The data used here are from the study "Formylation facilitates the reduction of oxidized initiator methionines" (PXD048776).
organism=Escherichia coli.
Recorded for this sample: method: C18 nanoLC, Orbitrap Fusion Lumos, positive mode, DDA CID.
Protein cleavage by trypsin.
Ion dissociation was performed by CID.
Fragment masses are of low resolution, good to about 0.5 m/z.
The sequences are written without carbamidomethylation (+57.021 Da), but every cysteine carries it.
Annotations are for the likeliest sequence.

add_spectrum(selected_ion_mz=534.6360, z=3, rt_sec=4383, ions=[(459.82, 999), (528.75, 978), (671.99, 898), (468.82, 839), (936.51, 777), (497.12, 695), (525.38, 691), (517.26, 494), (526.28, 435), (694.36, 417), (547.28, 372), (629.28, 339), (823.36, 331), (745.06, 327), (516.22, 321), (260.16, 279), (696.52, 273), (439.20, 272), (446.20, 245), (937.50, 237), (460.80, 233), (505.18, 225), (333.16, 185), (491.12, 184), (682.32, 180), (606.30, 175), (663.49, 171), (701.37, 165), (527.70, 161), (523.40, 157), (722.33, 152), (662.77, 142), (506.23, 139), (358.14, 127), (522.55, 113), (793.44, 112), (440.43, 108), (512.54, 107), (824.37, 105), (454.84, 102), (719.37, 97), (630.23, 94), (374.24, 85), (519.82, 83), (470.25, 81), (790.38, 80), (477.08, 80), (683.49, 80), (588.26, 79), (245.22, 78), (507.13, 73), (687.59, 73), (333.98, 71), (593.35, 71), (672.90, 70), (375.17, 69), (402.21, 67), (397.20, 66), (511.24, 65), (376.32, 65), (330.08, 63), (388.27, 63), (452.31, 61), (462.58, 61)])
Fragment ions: 260.16: y2 | 446.20: y4 | 593.35: y5 | 722.33: y6 | 823.36: y7 | 696.52: y12++ | 745.06: y13++ | 497.12: y13+++ | 358.14: b3 | 682.32: b6 | 505.18: b9++ | 671.99: b12++ | 662.77: b12-H2O++ | 719.37: b13-H2O++ | 330.08: a3 | 528.75: parent-H2O+++ | 683.49: b6 iso1 | 824.37: y7 iso1
Proposed peptide: LPFKPVPTEFADLK (99%)
PTMs: none | Formula: C78H120N16O20 | Matched intensity: 35% | Bonds covered: 9 of 13 | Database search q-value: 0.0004 | Source protein: D-serine transporter DsdX (dsdX, P08555) | Position in protein: 205-218 | Protein's organism: Escherichia coli | Observed mass: 1600.886 Da | Residues the ladder does not order: K4-V6, A11-D12, L13-K14